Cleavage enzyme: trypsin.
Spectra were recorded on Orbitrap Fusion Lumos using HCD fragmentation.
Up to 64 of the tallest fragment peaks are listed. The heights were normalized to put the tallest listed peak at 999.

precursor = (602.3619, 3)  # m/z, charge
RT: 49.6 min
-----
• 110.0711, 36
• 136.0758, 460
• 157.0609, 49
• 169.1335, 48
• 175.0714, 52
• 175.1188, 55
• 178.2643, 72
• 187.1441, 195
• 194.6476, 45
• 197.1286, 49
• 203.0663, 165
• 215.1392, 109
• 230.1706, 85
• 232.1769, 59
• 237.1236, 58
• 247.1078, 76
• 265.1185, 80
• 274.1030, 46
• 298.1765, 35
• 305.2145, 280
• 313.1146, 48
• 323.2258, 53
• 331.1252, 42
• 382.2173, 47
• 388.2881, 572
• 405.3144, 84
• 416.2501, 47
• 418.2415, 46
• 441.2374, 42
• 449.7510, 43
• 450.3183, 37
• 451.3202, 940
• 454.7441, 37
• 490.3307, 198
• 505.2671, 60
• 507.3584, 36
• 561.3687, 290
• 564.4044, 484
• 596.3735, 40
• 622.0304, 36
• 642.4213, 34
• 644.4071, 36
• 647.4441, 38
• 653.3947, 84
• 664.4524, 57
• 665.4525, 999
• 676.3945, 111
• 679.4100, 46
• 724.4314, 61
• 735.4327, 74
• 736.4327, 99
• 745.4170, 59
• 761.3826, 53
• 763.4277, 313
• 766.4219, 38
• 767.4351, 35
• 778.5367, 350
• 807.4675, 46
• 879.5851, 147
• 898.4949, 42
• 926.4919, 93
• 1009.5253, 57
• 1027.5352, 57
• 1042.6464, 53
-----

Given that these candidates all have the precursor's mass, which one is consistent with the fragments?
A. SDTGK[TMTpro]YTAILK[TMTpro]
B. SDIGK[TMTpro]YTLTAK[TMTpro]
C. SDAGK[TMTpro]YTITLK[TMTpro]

C, SDAGK[TMTpro]YTITLK[TMTpro]. Ion matches (b and y): 3 for A, 2 for B and 13 for C.

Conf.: high, 99%
Fragment matches:
| m/z | ion |
|---|---|
| 451.3202 | y1 |
| 564.4044 | y2 |
| 665.4525 | y3 |
| 778.5367 | y4 |
| 879.5851 | y5 |
| 1042.6464 | y6 |
| 203.0663 | b2 |
| 274.1030 | b3 |
| 331.1252 | b4 |
| 763.4277 | b5 |
| 382.2173 | b5^2 |
| 926.4919 | b6 |
| 1027.5352 | b7 |
| 647.4441 | y3-H2O |
| 313.1146 | b4-H2O |
| 745.4170 | b5-H2O |
| 454.7441 | b6-H2O^2 |
| 1009.5253 | b7-H2O |
| 505.2671 | b7-H2O^2 |
| 175.0714 | a2 |
| 735.4327 | a5 |
| 898.4949 | a6 |
| 187.1441 | TI-CO internal |
| 197.1286 | TI-H2O internal |
| 215.1392 | TI internal |
| 237.1236 | YT-CO internal |
| 247.1078 | YT-H2O internal |
| 265.1185 | YT internal |
| 490.3307 | GK[TMTpro] internal |
| 561.3687 | AGK[TMTpro] internal |
| 596.3735 | K[TMTpro]Y internal |
| 653.3947 | GK[TMTpro]Y internal |
| 676.3945 | DAGK[TMTpro] internal |
| 724.4314 | AGK[TMTpro]Y internal |
| 136.0758 | Imm-Y |
| 305.2145 | intact tag |